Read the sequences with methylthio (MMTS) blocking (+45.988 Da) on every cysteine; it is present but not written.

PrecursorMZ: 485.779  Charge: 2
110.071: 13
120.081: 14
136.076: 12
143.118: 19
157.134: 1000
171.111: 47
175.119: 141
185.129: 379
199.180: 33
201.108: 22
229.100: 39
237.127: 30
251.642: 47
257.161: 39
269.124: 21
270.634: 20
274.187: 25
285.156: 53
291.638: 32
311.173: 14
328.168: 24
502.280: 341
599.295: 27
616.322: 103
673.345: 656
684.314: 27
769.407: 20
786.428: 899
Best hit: AIIGNPMVR
Estimated confidence: 50%
Other contenders: AILGNPMVR, 50%
These differ only by I and L, which have the same mass.
Precursor neutral mass: 969.543 Da
Interpreted peaks (top candidate): internal-IG-CO (143.118); a2 (157.134); internal-IG (171.111); y1 (175.119); b2 (185.129); internal-PM (229.100); y4++ (251.642); y2-NH3 (257.161); internal-GNP (269.124); y2 (274.187); internal-IGN (285.156); internal-PMV (328.168); y4 (502.280); y5-NH3 (599.295); y5 (616.322); y6 (673.345); y7-NH3 (769.407); y7 (786.428)

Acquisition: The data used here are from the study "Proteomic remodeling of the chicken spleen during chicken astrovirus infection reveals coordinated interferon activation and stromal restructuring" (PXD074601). Organism(s): Gallus gallus. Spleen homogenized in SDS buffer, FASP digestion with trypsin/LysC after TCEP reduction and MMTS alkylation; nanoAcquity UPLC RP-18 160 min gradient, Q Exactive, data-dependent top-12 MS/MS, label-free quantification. The sample: strain: specific-pathogen-free White Leghorn; material: spleen; time: 4 days post-infection. Proteins were cut into peptides with trypsin. Instrument used: Q Exactive.